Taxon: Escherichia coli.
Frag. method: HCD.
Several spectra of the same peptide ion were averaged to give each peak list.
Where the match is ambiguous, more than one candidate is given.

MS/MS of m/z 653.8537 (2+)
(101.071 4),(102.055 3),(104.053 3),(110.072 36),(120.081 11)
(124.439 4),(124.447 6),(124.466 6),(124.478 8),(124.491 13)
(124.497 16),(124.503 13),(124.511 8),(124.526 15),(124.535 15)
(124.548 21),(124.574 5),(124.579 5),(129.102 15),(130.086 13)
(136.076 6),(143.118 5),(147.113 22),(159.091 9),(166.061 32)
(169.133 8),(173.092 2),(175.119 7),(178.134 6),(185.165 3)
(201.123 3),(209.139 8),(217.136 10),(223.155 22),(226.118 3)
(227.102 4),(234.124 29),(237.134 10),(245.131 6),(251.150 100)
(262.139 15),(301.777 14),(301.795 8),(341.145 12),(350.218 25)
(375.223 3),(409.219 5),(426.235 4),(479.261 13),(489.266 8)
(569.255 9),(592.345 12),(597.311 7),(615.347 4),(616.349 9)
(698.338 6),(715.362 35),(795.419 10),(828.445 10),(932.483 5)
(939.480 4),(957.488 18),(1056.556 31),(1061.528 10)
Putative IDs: {"LHVELPENIDK": "almost certain, 99%"}
Modifications: none; Formula: C58H95N15O19; Monoisotopic mass: 1305.6929 Da; Intensity explained: 56%; Cleavages seen: 9 of 10; Species: Escherichia coli
What each peak is:
ion	m/z
imm(E)	102.055
imm(H)	110.072
y1-H2O	129.102
y1-NH3	130.086
y1	147.113
int. HV-CO	209.139
a2	223.155
int. PE	227.102
int. HV	237.134
b2	251.150
y2	262.139
int. PEN	341.145
b3	350.218
y3	375.223
b4	479.261
y4	489.266
int. PENID	569.255
b5	592.345
y10++	597.311
y6-NH3	698.338
y6	715.362
y7	828.445
b8	932.483
y8-H2O	939.480
y8	957.488
y9	1056.556